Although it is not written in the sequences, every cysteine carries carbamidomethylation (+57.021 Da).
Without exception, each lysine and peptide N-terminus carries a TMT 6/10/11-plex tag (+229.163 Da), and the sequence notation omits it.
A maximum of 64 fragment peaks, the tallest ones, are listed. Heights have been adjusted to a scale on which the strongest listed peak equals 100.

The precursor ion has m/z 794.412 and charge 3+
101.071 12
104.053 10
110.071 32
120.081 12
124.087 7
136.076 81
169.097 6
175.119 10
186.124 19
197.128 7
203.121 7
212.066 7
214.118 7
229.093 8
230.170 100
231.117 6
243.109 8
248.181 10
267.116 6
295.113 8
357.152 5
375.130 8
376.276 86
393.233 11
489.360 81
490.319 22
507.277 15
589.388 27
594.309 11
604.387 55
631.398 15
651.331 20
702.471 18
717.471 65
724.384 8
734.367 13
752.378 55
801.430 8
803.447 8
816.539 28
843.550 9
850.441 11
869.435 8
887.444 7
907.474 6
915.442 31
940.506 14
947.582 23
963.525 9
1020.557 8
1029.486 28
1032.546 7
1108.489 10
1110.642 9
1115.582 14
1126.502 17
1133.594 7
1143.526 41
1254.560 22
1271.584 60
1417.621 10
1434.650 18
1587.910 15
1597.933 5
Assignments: {"cleaved tag": 230.17, "y1": 376.28, "immonium Y": 136.08, "y2": 489.36, "y4": 717.47, "b9": 1271.58, "y3": 604.39, "b5": 752.38, "b8": 1143.53, "b6": 915.44, "b7": 1029.49, "y5": 816.54, "y6": 947.58, "b9-NH3": 1254.56, "b4": 651.33, "b10": 1434.65, "b8-NH3": 1126.50, "b2": 507.28, "b5-H2O": 734.37, "immonium Q": 101.07, "b3": 594.31, "b1": 393.23, "immonium M": 104.05, "b10-NH3": 1417.62, "y7": 1110.64, "a5": 724.38, "int. NQ": 243.11, "int. NN": 229.09, "int. YM": 295.11, "a6": 887.44, "int. MV-CO": 203.12, "int. YM-CO": 267.12, "int. MV": 231.12, "int. NNQ": 357.15}
Peptide call: YNSGTYNNQYMVLDLK [almost certain, 99%]
Formula: C101[13C]8H167N23[15N]2O32S; Intensity explained: 74%; Cleavages seen: 15 of 15; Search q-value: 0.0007; Organism: Homo sapiens; Neutral mass: 2380.214 Da; Order not shown by the fragments: none

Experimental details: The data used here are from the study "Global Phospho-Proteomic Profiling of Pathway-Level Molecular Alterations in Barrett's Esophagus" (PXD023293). The specimen is from Homo sapiens. Sample conditions: material: esophageal biopsy; multiplexed: Barrett's esophagus, paired adjacent normal and non-Barrett's control biopsies. Digestion: trypsin. Source instrument: Q Exactive HF-X. Fragment m/z values are singly charged equivalents where a charge could be assigned, and as recorded otherwise.